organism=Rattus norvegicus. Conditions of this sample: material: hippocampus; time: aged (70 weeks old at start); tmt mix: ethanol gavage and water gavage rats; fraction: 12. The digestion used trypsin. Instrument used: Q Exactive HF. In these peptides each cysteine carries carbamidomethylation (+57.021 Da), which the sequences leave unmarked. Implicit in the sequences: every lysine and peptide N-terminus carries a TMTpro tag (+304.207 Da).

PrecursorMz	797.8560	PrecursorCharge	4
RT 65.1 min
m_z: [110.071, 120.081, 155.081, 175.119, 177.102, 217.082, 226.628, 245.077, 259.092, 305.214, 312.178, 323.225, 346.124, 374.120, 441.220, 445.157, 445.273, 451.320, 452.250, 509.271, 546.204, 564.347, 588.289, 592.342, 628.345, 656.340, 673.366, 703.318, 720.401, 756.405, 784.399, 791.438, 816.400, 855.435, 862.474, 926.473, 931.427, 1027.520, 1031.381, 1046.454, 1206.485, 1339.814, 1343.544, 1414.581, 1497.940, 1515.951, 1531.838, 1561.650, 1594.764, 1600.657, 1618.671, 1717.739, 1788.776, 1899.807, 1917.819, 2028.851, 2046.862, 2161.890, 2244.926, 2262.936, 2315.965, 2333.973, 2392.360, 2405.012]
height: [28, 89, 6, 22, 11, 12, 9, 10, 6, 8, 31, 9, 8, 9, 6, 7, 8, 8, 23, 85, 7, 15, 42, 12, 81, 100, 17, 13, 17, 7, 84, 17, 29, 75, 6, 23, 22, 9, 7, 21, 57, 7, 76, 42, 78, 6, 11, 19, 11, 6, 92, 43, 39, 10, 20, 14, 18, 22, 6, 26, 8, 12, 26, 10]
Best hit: M(+15.99)GFQAATDEEAVGFAHCDDLDFEHR
Est. probability: 99%
Formula: C130[13C]7H199N35[15N]2O47S2; Theoretical neutral mass: 3187.3936 Da; Precursor mass error: +0.4 ppm; Share of listed intensity explained: 86%; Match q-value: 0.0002; Species: Rattus norvegicus; Stretches of unproven order: none
Annotated peaks: [(175.119, "y1 +R"), (312.178, "y2 +H"), (441.220, "y3 +E"), (588.289, "y4 +F"), (703.318, "y5 +D"), (816.400, "y6 +L"), (931.427, "y7 +D"), (1046.454, "y8 +D"), (1206.485, "y9 +C"), (1343.544, "y10 +H"), (1414.581, "y11 +A"), (1561.650, "y12 +F"), (1618.671, "y13 +G"), (1717.739, "y14 +V"), (1788.776, "y15 +A"), (1917.819, "y16 +E"), (2046.862, "y17 +E"), (2161.890, "y18 +D"), (2262.936, "y19 +T"), (2333.973, "y20 +A"), (2405.012, "y21 +A"), (452.250, "b1 +M(+15.99)"), (509.271, "b2 +G"), (656.340, "b3 +F"), (784.399, "b4 +Q"), (855.435, "b5 +A"), (926.473, "b6 +A"), (1027.520, "b7 +T"), (1600.657, "y13-H2O"), (1899.807, "y16-H2O"), (2028.851, "y17-H2O"), (2244.926, "y19-H2O"), (2315.965, "y20-H2O"), (445.273, "b2-CH4SO"), (592.342, "b3-CH4SO"), (720.401, "b4-CH4SO"), (791.438, "b5-CH4SO"), (862.474, "b6-CH4SO"), (628.345, "a3"), (756.405, "a4"), (217.082, "int TD"), (245.077, "int DE"), (259.092, "int EE"), (346.124, "int TDE"), (374.120, "int DEE"), (445.157, "int DEEA"), (110.071, "H immonium"), (120.081, "F immonium"), (305.214, "intact tag")]